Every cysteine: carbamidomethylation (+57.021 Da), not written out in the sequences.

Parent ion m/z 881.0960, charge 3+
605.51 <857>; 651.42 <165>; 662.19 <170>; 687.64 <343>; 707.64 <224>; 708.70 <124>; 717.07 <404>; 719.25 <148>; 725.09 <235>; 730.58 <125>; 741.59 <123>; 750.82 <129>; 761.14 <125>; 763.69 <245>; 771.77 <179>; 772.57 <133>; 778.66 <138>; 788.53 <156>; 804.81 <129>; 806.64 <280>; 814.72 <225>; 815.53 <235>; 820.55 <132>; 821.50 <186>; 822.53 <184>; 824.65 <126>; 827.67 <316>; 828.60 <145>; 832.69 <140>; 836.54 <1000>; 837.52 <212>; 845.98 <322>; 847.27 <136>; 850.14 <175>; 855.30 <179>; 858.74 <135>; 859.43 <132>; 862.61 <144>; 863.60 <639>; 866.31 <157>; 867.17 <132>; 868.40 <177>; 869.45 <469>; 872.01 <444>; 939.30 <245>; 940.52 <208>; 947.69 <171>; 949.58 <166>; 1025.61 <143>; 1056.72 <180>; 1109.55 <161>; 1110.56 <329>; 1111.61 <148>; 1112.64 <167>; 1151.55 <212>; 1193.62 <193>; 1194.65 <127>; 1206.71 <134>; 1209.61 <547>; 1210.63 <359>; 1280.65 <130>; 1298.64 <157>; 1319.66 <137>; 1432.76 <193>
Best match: IELSSSMQTDINLPYLTM(ox)DATGPK, probability 0.90
Theoretical neutral mass: 2640.2663 Da | Precursor mass error: -0.0 ppm | Residues the ladder does not order: I1-S5, S6-M7, Q8-I11, T17-K24
Fragment assignments: 605.51 is y11^2+, 662.19 is y12^2+, 717.07 is b13^2+, 719.25 is y13^2+, 836.54 is y8, 837.52 is y8 isotope, 847.27 is b15^2+, 859.43 is b8-17, 947.69 is y17^2+, 949.58 is y9, 1056.72 is y19^2+, 1112.64 is y10, 1209.61 is y11, 1210.63 is y11 isotope, 1319.66 is b12, 1432.76 is b13

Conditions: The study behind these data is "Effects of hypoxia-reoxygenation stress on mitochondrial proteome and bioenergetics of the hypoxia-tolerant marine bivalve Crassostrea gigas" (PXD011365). Sampled organism(s): Magallana gigas. Proteins were cut into peptides with trypsin. Fragment m/z values are accurate only to about 0.5.